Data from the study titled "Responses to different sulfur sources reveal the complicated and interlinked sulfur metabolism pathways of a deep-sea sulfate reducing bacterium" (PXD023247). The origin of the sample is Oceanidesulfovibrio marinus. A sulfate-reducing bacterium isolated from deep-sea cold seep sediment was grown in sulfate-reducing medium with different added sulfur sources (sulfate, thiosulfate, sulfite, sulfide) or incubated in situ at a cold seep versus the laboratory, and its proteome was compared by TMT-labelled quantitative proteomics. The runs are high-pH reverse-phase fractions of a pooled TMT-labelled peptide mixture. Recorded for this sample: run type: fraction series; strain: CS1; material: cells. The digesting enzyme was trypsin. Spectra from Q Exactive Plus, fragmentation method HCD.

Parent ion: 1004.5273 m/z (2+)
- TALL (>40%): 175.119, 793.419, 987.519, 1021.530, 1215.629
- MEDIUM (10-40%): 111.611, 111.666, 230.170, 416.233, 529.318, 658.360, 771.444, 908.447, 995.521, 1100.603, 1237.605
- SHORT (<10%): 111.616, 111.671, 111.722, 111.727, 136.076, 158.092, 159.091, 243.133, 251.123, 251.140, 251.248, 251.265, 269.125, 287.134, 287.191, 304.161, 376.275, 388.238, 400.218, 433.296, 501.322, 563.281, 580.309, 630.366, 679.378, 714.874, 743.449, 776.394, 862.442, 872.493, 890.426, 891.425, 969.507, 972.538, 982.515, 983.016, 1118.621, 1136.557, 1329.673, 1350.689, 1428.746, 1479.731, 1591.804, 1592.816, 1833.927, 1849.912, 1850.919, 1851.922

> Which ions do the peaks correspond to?
| m/z | ion |
|---|---|
| 175.119 | y1 +R |
| 304.161 | y2 +E |
| 580.309 | y4 +YL |
| 679.378 | y5 +V |
| 793.419 | y6 +N |
| 908.447 | y7 +N(+0.98) |
| 1021.530 | y8 +L |
| 1136.557 | y9 +D |
| 1237.605 | y10 +T |
| 1350.689 | y11 +I |
| 1479.731 | y12 +E |
| 1592.816 | y13 +L |
| 287.191 | b1 +(+229.16)-G |
| 416.233 | b2 +E |
| 529.318 | b3 +L |
| 658.360 | b4 +E |
| 771.444 | b5 +I |
| 872.493 | b6 +T |
| 987.519 | b7 +D |
| 1100.603 | b8 +L |
| 1215.629 | b9 +N(+0.98) |
| 1329.673 | b10 +N |
| 1428.746 | b11 +V |
| 1591.804 | b12 +Y |
| 1833.927 | b14 +LE |
| 158.092 | y1-NH3 |
| 287.134 | y2-NH3 |
| 400.218 | y3-NH3 |
| 563.281 | y4-NH3 |
| 776.394 | y6-NH3 |
| 891.425 | y7-NH3 |
| 969.507 | b7-H2O |
| 388.238 | a2 |
| 501.322 | a3 |
| 630.366 | a4 |
| 743.449 | a5 |
| 995.521 | precursor-H2O++ |
| 243.133 | internal EL |
| 136.076 | immonium Y |
| 230.170 | whole tag |

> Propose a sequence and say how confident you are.
1. (+229.16)-GELEITDLN(+0.98)NVYLER, confident, 99%

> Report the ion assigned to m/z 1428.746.
It is b11 at m/z 1428.746: the first 11 residues (GELEITDLNNV), charge 1+.

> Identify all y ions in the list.
y1, y2, y4, y5, y6, y7, y8, y9, y10, y11, y12 and y13.

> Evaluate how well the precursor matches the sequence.
A theoretical m/z of 1004.5254 puts the error at +1.8 ppm.